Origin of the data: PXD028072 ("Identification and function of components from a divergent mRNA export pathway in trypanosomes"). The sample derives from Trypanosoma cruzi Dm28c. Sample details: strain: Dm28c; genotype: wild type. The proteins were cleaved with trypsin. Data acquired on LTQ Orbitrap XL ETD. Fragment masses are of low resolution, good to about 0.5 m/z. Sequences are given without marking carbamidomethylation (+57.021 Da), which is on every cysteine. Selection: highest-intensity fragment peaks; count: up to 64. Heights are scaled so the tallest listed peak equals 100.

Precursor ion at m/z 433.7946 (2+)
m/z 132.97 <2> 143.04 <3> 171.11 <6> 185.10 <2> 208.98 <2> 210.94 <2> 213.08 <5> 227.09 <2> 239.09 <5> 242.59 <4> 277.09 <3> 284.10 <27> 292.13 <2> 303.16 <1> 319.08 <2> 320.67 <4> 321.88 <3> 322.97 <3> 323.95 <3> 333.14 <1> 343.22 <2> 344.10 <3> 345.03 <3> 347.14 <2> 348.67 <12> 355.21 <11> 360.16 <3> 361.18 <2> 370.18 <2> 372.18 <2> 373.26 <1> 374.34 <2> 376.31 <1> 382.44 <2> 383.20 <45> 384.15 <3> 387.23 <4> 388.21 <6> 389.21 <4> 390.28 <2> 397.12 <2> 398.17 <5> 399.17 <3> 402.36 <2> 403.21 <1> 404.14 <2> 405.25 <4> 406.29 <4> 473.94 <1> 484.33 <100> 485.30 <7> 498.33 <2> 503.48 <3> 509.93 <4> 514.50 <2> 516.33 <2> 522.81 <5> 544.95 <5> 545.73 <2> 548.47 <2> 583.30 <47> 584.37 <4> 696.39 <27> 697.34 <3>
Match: GLIVPVIR, very likely
PTMs: none; Formula: C41H75N11O9; From protein: Dihydrolipoamide acetyltransferase component of pyruvate dehydrogenase complex (TCDM_07278, V5BJF4); Taxon: Trypanosoma cruzi; Order not shown by the fragments: G1-L2, V6-R8
Peak assignments: {"387.23": "y3 +VIR", "484.33": "y4 +P", "583.30": "y5 +V", "696.39": "y6 +I", "348.67": "y6 2+", "171.11": "b2 +GL", "284.10": "b3 +I", "383.20": "b4 +V", "143.04": "a2", "355.21": "a4", "384.15": "b4 M+1", "485.30": "y4 M+1", "584.37": "y5 M+1", "697.34": "y6 M+1"}